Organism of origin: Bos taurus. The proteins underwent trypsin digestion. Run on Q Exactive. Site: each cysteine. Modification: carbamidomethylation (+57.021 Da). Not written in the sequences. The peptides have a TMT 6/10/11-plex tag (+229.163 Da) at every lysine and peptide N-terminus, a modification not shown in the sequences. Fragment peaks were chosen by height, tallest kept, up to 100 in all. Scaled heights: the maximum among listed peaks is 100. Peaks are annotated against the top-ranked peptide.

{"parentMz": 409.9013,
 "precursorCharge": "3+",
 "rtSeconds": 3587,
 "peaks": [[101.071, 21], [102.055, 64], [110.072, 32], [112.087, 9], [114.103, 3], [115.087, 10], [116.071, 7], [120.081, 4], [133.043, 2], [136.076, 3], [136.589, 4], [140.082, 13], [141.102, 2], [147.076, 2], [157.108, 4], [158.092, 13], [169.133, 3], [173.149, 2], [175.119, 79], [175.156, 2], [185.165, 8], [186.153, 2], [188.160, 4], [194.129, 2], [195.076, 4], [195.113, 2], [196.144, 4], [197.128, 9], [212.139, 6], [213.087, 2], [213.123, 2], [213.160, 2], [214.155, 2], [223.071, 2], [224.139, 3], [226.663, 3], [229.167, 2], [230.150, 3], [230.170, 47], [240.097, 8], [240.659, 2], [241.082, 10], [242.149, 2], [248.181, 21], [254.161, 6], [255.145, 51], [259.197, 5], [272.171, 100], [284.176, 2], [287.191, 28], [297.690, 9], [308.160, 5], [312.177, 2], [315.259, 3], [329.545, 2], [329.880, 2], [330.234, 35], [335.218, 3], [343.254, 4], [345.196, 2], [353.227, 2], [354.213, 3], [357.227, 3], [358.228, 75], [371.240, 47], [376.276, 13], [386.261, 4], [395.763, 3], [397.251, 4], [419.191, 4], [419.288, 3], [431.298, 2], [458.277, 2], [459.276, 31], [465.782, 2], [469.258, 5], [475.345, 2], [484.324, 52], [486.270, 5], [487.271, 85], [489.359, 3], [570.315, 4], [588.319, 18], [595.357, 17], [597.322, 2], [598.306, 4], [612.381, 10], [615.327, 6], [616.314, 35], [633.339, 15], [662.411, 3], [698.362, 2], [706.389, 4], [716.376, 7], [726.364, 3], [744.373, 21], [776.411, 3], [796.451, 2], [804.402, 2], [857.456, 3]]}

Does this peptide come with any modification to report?
None.

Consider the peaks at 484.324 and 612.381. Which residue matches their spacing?
The separation is 128.057, consistent with glutamine (Q) at residue mass 128.059.

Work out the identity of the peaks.
175.119 -> y1 +R | 272.171 -> y2 +P | 136.589 -> y2++ | 371.240 -> y3 +V | 484.324 -> y4 +L | 612.381 -> y5 +Q | 287.191 -> b1 +G | 358.228 -> b2 +A | 487.271 -> b3 +E | 616.314 -> b4 +E | 744.373 -> b5 +Q | 857.456 -> b6 +L | 157.108 -> y1-H2O | 158.092 -> y1-NH3 | 254.161 -> y2-H2O | 255.145 -> y2-NH3 | 353.227 -> y3-H2O | 354.213 -> y3-NH3 | 595.357 -> y5-NH3 | 469.258 -> b3-H2O | 598.306 -> b4-H2O | 726.364 -> b5-H2O | 259.197 -> a1 | 330.234 -> a2 | 459.276 -> a3 | 588.319 -> a4 | 716.376 -> a5 | 169.133 -> int(VP-CO) | 185.165 -> int(LV-CO) | 197.128 -> int(VP) | 213.160 -> int(LV) | 214.155 -> int(QL-CO) | 242.149 -> int(QL) | 101.071 -> imm. Q | 102.055 -> imm. E | 112.087 -> imm. R-NH3 | 230.170 -> cleaved tag

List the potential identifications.
GAEEQLVPR, very strong